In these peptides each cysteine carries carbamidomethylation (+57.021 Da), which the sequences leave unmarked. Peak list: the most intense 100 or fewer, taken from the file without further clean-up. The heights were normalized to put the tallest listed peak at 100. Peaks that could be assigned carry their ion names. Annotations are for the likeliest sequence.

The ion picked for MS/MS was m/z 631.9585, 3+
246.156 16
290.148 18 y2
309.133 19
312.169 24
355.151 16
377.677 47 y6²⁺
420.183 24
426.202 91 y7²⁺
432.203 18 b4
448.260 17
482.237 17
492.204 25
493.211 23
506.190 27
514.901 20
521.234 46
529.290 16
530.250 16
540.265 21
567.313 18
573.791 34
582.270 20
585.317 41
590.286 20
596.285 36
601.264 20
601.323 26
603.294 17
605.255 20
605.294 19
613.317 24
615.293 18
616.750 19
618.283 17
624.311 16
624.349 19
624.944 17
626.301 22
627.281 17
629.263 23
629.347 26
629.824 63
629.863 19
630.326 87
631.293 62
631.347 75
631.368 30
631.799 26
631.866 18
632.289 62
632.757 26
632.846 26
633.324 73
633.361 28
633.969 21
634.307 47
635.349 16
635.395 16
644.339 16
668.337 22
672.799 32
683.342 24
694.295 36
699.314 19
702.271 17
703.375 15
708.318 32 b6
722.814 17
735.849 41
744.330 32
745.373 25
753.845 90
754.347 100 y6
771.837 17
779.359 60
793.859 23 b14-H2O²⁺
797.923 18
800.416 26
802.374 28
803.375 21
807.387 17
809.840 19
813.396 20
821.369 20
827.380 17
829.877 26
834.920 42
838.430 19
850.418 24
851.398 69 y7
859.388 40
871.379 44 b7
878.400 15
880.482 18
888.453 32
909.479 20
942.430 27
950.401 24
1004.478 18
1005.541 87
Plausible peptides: {"KSESEFYATPPHTEDR": "90%"}
Modified residues: none; Molecular formula: C82H120N22O30; Theoretical neutral mass: 1892.8541 Da; Share of listed intensity explained: 15%; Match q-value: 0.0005; Precursor neutral mass: 1892.854 Da

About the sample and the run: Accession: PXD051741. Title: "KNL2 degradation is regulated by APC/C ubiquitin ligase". The material is from Arabidopsis thaliana. Sample details: extract: IgG bead affinity purification, in-gel tryptic digest. Protease used: trypsin. Instrument of acquisition: maXis.